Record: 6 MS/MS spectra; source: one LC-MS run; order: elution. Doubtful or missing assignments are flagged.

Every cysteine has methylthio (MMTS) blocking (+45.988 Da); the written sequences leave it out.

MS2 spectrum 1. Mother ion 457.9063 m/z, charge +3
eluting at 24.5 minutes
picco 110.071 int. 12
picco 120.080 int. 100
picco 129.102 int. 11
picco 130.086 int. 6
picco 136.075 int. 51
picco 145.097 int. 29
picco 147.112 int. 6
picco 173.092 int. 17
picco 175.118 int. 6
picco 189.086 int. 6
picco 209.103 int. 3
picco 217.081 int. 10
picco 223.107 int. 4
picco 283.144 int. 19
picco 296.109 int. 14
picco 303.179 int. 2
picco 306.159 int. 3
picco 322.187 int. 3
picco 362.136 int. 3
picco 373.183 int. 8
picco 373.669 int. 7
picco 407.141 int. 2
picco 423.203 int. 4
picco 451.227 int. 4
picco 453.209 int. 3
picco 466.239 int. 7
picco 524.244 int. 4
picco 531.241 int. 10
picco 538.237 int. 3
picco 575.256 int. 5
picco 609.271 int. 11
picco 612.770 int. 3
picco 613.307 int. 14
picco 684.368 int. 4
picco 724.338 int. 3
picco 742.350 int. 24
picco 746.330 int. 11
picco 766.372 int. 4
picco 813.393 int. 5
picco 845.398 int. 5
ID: N[+0.9840]RDVVVIPGDMR
Match confidence: 0.50
Alternative assignments: anything else 0.50
Precursor neutral mass: 1370.697 Da
Fragment annotation: 175.118 -> y1 | 306.159 -> y2 | 575.256 -> y5 | 684.368 -> b6

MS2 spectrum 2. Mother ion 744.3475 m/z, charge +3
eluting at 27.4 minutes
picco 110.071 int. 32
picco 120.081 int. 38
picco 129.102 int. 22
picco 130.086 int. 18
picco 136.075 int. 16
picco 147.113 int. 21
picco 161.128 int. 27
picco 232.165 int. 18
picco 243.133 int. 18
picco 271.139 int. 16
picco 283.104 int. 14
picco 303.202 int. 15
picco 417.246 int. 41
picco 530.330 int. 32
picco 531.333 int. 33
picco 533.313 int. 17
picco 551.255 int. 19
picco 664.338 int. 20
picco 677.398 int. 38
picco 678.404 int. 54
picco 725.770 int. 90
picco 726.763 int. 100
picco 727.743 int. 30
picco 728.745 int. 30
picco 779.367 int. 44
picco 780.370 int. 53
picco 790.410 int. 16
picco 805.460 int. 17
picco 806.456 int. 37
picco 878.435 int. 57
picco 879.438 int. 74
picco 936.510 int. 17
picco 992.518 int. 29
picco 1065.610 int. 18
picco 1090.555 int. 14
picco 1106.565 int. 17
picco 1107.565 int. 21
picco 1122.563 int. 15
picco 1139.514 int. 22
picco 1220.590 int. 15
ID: AAQASTAYSQIDSFSHLYDR
Match confidence: 0.50
Alternative assignments: anything else 0.50
Precursor neutral mass: 2230.021 Da
Fragment annotation: 110.071 -> H immonium | 120.081 -> F immonium | 136.075 -> Y immonium | 271.139 -> b3 | 1139.514 -> y9

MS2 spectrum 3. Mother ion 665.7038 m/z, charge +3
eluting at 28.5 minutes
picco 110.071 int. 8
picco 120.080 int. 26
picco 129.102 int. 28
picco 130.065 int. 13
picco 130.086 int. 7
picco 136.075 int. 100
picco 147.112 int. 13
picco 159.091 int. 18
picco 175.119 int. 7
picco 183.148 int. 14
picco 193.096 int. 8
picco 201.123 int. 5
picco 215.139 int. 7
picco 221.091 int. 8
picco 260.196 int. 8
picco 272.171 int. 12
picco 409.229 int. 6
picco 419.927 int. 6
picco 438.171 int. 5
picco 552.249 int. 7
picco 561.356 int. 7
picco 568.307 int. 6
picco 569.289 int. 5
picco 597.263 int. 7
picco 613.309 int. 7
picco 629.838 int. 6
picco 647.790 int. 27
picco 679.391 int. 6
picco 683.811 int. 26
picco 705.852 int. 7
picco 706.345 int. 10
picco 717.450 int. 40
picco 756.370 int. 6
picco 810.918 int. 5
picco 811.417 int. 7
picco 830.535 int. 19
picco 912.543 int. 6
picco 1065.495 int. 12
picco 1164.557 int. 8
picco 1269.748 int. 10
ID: YGYNVKPENVIGVSTLLK selected as M+1
Match confidence: 0.99
Backbone bonds with an ion: 10 of 17
Precursor neutral mass: 1994.090 Da (M+1 peak)
Fragment annotation: 129.102 -> y1-H2O | 130.086 -> y1-NH3 | 136.075 -> Y immonium | 147.112 -> y1 | 193.096 -> a2 | 215.139 -> int(TL) | 221.091 -> b2 | 260.196 -> y2 | 561.356 -> y5 | 597.263 -> b5 | 717.450 -> y7 | 811.417 -> b15²⁺ | 830.535 -> y8 | 1065.495 -> b9 | 1164.557 -> b10 | 1269.748 -> y12

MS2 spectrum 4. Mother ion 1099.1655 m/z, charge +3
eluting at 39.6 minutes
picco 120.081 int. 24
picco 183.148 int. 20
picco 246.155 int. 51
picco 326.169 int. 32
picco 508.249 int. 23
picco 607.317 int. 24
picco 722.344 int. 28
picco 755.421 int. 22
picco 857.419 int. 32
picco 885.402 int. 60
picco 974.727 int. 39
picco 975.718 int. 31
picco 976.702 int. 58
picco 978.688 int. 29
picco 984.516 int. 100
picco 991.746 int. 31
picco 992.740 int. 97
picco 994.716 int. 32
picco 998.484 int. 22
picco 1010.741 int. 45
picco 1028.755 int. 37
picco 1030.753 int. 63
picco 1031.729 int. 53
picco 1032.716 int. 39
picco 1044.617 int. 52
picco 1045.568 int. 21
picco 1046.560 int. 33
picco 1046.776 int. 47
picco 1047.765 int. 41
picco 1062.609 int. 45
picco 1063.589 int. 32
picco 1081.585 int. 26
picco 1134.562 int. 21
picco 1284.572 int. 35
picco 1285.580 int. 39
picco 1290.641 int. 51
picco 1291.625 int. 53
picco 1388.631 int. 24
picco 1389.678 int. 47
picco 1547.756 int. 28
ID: DKDTIGLNPFTGEPIDCFGDNLYDVFDAR selected as M+2
Match confidence: 0.90
Backbone bonds with an ion: 8 of 28
Precursor neutral mass: 3294.475 Da (M+2 peak)
Fragment annotation: 120.081 -> F immonium | 246.155 -> y2 | 508.249 -> y4 | 607.317 -> y5 | 722.344 -> y6 | 857.419 -> b8 | 885.402 -> y7 | 998.484 -> y8 | 1284.572 -> y11 | 1285.580 -> y11 M+1

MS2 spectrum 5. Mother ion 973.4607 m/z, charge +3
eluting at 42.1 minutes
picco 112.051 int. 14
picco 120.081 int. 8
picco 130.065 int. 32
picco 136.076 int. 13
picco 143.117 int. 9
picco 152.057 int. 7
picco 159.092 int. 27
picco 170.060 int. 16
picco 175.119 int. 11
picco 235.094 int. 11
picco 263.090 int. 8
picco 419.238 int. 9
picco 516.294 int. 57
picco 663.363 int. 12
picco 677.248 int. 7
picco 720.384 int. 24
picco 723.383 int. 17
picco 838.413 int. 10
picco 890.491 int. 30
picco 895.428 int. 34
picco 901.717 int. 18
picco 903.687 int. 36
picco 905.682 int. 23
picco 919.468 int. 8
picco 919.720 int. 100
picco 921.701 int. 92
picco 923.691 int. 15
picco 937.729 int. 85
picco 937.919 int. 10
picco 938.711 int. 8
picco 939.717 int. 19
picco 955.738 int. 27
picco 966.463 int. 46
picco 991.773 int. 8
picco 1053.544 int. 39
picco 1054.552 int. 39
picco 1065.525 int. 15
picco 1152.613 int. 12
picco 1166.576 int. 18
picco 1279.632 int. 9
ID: CLEDGIVETAAEADMGLVYGIGFPPFR selected as M+2
Match confidence: 0.90
Backbone bonds with an ion: 9 of 26
Precursor neutral mass: 2917.360 Da (M+2 peak)
Fragment annotation: 120.081 -> F immonium | 136.076 -> Y immonium | 175.119 -> y1 | 235.094 -> a2 | 263.090 -> b2 | 419.238 -> y3 | 516.294 -> y4 | 663.363 -> y5 | 720.384 -> y6 | 890.491 -> y8 | 1053.544 -> y9 | 1054.552 -> y9 M+1 | 1152.613 -> y10

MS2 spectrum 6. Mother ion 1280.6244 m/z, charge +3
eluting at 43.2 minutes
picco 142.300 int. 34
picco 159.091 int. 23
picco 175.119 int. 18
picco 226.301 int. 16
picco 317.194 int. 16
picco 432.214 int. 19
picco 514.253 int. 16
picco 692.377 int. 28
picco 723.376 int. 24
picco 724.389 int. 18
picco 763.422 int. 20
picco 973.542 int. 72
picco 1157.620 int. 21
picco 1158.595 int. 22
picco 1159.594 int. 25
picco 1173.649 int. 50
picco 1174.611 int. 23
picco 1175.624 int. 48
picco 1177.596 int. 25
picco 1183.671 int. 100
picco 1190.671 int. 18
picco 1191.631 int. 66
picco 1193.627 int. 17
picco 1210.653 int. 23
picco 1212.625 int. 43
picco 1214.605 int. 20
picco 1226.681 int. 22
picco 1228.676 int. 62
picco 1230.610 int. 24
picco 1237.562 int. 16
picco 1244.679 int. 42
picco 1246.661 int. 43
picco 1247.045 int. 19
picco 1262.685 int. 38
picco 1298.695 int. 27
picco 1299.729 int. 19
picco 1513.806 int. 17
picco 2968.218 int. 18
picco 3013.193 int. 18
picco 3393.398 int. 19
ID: VFPSTDLSAATDGIADGLYDWENTDPLPLALFDAAR selected as M+2
Match confidence: 0.90
Backbone bonds with an ion: 9 of 35
Precursor neutral mass: 3838.851 Da (M+2 peak)
Fragment annotation: 159.091 -> W immonium | 175.119 -> y1 | 317.194 -> y3 | 432.214 -> y4 | 514.253 -> int(PSTDL) | 692.377 -> y6 | 763.422 -> y7 | 973.542 -> y9 | 1183.671 -> y11 | 1298.695 -> y12 | 1513.806 -> y14

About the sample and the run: Proteolysis: trypsin. Instrument = Orbitrap Exploris 480; fragmentation = HCD.